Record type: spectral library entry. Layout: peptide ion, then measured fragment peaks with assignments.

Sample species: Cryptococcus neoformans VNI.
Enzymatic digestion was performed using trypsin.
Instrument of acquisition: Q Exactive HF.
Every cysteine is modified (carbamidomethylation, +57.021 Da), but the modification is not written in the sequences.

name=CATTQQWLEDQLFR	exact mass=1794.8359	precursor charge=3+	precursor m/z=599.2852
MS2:
> 57.5909/3
> 68.9325/3
> 68.9985/3
> 70.0657/13
> 72.0813/37
> 74.0606/6 [imm(T)]
> 84.0450/9 [imm(E-H2O)]
> 84.0813/4
> 86.0969/100 [imm(L/I)]
> 87.0556/3
> 101.0714/9 [imm(Q)]
> 101.1236/4
> 102.0554/8 [imm(E)]
> 104.0535/3
> 110.0714/5
> 120.0808/21 [imm(F)]
> 129.0660/5
> 129.1022/6
> 130.0651/13
> 136.0755/8
> 143.1179/5
> 147.1125/5
> 159.0915/75 [imm(W)]
> 159.1124/4
> 171.1128/5
> 173.1286/6
> 175.1188/14 [y1]
> 187.0869/6
> 201.0872/5
> 201.1234/6
> 204.0799/5 [a2]
> 215.1031/7
> 215.1387/6 [int(LE-CO)]
> 228.1340/4
> 232.0755/4 [b2]
> 243.1336/6 [int(LE)]
> 268.1662/3
> 313.1487/3
> 321.1656/3
> 322.1869/10 [y2]
> 333.1217/4 [b3]
> 355.1256/4
> 385.2094/3
> 416.1597/4 [b4-H2O]
> 424.6888/4
> 435.2702/5 [y3]
> 450.4254/3
> 501.2657/3
> 562.2278/5 [b5]
> 563.3264/6 [y4]
> 575.6695/3
> 588.3101/6
> 672.2805/3 [b6-H2O]
> 678.3547/9 [y5]
> 690.2864/12 [b6]
> 713.6149/5
> 713.6849/7
> 715.4066/4
> 807.3992/11 [y6]
> 920.4816/4 [y7]
> 1515.0446/3
> 1560.5830/3
> 1599.5559/3
> 1752.8007/3
Posterior probability: 0.99

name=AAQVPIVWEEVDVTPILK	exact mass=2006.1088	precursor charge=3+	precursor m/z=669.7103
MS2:
> 55.0550/3
> 70.0657/21 [imm(P)]
> 72.0814/81 [imm(V)]
> 84.0449/9 [imm(E-H2O)]
> 86.0969/80 [imm(L/I)]
> 87.0558/9
> 88.0400/4 [imm(D)]
> 101.0714/35 [imm(Q)]
> 102.0554/20 [imm(E)]
> 115.0869/8 [a2]
> 120.0808/11
> 129.1023/4 [y1-H2O]
> 130.0654/4
> 130.0864/5 [y1-NH3]
> 136.0759/6
> 143.0815/16 [b2]
> 147.1125/14 [y1]
> 159.0916/27 [imm(W)]
> 183.1130/5 [int(VT-H2O)]
> 183.1492/13 [int(PI-CO)]
> 187.0869/3
> 187.1080/5 [int(VD-CO)]
> 200.1036/5 [int(AQ)]
> 200.1395/7 [int(QV-CO)]
> 201.1234/6 [int(VT)]
> 207.0968/4
> 211.1441/17 [int(PI)]
> 215.1028/5 [int(VD)]
> 228.1346/6 [int(QV)]
> 229.0925/4
> 230.0769/14
> 259.0926/6 [int(EE)]
> 260.1966/9 [y2]
> 269.1607/19
> 271.1399/66 [b3]
> 272.1710/11
> 286.1552/3 [int(VW)]
> 299.1022/5
> 310.2125/14 [int(VPI)]
> 316.1282/10 [int(WE)]
> 327.0953/4
> 342.1772/4
> 342.2130/11 [a4]
> 344.1200/14
> 370.2082/37 [b4]
> 412.1825/3
> 429.2085/5
> 438.2702/3 [int(QVPI)]
> 440.2624/12
> 445.1711/7 [int(WEE)]
> 457.2040/19
> 470.3332/29 [y4]
> 496.2930/5 [int(PIVW)]
> 536.2334/3
> 537.3140/100
> 544.2409/4 [int(VWEE)]
> 570.2885/5
> 571.3808/20 [y5]
> 580.3446/11 [b6]
> 625.3336/6 [int(PIVWE)]
> 679.4139/9 [b7]
> 712.8252/4
> 754.3765/5 [int(PIVWEE)]
> 785.4756/21 [y7]
Posterior probability: 0.99

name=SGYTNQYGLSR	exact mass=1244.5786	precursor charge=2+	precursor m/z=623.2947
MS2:
> 60.0451/7 [a1]
> 70.0658/7
> 72.0814/19
> 74.0607/21 [imm(T)]
> 84.0451/7 [imm(Q-NH3)]
> 84.0813/11
> 86.0970/42 [imm(L/I)]
> 87.0559/6 [imm(N)]
> 101.0715/18 [imm(Q)]
> 102.0555/8
> 110.0717/9
> 120.0812/6
> 129.1027/22
> 136.0758/100 [imm(Y)]
> 143.1178/18
> 145.0607/7 [b2]
> 147.1127/15
> 171.1128/10
> 173.0918/7
> 175.1192/22 [y1]
> 185.1647/5
> 191.1027/34
> 201.0873/5
> 202.0819/10
> 213.6033/7
> 213.6120/8
> 213.6203/8
> 213.6287/9
> 213.6375/7
> 214.0725/6
> 214.0865/10
> 214.1045/27
> 214.1084/27
> 214.1216/25
> 214.1335/22
> 214.1447/10
> 231.0973/8
> 237.1229/5
> 241.0818/9
> 243.1093/17
> 243.1338/9
> 244.0923/12
> 246.1810/5
> 259.0919/6
> 262.1511/18 [y2]
> 265.1178/13
> 273.1192/7
> 290.1454/12
> 308.1241/19 [b3]
> 355.1242/8
> 361.2079/5
> 368.6715/7
> 377.1810/11
> 391.1598/5 [b4-H2O]
> 403.2300/8
> 409.1712/13 [b4]
> 432.2563/25 [y4]
> 595.3196/32 [y5]
> 605.3065/6
> 614.2910/11 [prec-H2O²⁺]
> 634.2462/7 [b6-NH3]
> 723.3775/12 [y6]
> 837.4224/8 [y7]
> 874.4084/5
Posterior probability: 0.99